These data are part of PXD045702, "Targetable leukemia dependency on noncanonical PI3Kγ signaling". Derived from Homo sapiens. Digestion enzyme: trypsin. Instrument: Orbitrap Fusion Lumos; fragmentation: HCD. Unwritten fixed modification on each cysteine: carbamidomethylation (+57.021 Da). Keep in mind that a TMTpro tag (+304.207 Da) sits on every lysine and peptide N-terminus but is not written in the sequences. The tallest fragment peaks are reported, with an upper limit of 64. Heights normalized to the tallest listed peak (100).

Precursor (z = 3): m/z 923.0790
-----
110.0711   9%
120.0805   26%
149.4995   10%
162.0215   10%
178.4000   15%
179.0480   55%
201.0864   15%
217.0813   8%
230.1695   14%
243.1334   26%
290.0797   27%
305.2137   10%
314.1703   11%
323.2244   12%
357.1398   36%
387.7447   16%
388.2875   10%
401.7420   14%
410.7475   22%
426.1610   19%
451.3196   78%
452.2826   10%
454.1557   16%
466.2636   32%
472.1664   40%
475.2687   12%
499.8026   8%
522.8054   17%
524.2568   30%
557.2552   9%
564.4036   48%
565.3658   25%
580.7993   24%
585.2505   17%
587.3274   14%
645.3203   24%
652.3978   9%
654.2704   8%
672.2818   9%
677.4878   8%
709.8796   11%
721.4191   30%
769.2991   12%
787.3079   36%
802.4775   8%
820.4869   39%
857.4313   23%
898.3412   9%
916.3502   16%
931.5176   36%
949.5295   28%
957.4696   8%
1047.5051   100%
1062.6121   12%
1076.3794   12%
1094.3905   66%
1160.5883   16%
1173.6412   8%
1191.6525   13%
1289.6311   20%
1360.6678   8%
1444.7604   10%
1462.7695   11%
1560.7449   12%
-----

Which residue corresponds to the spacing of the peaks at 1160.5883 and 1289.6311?
Here the gap is 129.0428, a match for glutamate (E) with its residue mass of 129.0426.

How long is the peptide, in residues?
22 residues in total.

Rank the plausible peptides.
FLSS[Phospho]VELEAAELPGSDDLSDEC
Estimated probability: 0.98

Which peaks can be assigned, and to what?
F immonium = 120.0805, y_1+ = 179.0480, y_2-H2O+ = 290.0797, tag ion = 305.2137, int LEA = 314.1703, int PGSD = 357.1398, b_1+ = 452.2826, int PGSDD = 472.1664, b_2+ = 565.3658, int PGSDDL = 585.2505, b_3+ = 652.3978, b_4-H3PO4+ = 721.4191, b_5-H3PO4+ = 820.4869, b_6-H3PO4+ = 949.5295, b_6+ = 1047.5051, b_7-H3PO4+ = 1062.6121, y_10-H2O+ = 1076.3794, y_10+ = 1094.3905, b_7+ = 1160.5883, b_8-H3PO4+ = 1191.6525, b_8+ = 1289.6311, b_9+ = 1360.6678, b_11-H3PO4+ = 1462.7695, b_11+ = 1560.7449

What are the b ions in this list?
b1, b2, b3, b6, b7, b8, b9 and b11.

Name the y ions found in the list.
y1 and y10.

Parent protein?
Refilin-B (RFLNB, Q8N5W9), residues 193 to 214.